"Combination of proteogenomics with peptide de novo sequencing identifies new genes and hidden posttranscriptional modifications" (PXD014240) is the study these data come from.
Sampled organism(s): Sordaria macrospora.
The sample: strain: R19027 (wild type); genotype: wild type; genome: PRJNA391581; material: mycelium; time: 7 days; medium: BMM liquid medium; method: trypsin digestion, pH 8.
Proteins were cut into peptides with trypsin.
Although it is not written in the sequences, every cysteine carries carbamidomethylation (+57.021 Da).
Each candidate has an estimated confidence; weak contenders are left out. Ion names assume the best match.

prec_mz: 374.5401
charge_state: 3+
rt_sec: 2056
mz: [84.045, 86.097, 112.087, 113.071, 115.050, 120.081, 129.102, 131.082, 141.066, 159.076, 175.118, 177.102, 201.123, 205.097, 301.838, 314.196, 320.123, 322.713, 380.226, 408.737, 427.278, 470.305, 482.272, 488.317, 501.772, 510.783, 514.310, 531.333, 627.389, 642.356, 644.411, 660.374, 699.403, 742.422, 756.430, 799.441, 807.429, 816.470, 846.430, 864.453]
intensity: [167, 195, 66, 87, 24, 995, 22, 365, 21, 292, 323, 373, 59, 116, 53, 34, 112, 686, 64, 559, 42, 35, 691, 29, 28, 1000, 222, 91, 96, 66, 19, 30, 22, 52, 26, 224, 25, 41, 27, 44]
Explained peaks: y1 at 175.118, y4 at 531.333, y5^2+ at 322.713, y6^2+ at 380.226, y7 at 816.470, y7^2+ at 408.737, y8^2+ at 482.272, y9^2+ at 510.783, b2 at 159.076, y2-NH3 at 314.196, y3-NH3 at 427.278, y4-NH3 at 514.310, y5-NH3 at 627.389, y6-NH3 at 742.422, y7-NH3 at 799.441, y9-H2O^2+ at 501.772, b2-H2O at 141.066, a2 at 131.082, int(GF-CO) at 177.102, int(LS) at 201.123, int(GF) at 205.097, int(FGD) at 320.123, int(LSLR) at 470.305, imm(L/I) at 86.097, imm(R-NH3) at 112.087, imm(F) at 120.081
Suggested sequence: TGFGDLSLRR
Probability: 0.99
Next best: nothing close
Modified residues: none | Chemical formula: C48H80N16O15 | Calculated monoisotopic mass: 1120.5989 Da | Share of listed intensity explained: 91% | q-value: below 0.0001 | Residues whose order the peaks leave open: S7-R9